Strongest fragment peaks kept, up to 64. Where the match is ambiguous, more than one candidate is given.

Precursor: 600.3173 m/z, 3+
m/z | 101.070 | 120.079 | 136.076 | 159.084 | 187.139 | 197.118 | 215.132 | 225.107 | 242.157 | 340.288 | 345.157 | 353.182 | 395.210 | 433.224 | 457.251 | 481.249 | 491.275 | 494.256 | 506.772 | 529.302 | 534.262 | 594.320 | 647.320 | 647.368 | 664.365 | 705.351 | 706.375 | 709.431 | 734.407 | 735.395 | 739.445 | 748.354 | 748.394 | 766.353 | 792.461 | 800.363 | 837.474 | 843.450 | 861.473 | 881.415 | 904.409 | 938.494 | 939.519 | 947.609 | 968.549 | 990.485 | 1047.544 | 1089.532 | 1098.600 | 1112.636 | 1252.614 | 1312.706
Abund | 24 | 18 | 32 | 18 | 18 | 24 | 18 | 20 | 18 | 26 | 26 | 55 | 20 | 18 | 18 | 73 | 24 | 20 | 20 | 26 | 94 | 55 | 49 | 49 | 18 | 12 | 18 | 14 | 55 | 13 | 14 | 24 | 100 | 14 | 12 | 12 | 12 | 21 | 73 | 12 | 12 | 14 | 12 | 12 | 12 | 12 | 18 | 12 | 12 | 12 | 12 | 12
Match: [-17.0265]-QLQQLSAWLTLTEER
Estimated probability: 99%
Lower-ranked matches: none
Formula: C80H127N21O26; Monoisotopic mass: 1797.9261 Da; Precursor error: +2.2 ppm; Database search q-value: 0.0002; Protein match: Utrophin (UTRN, P46939)
Annotation: 101.07 [imm(Q)], 345.16 [internal-SAW], 353.18 [b3], 481.25 [b4], 534.26 [y4], 594.32 [b5], 748.39 [y6], 843.45 [y7-H2O], 861.47 [y7], 938.49 [b8], 1047.54 [y8]

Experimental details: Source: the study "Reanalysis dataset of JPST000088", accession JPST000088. This sample is of Homo sapiens origin. For digestion, trypsin was used. Note that the instrument was TripleTOF 5600.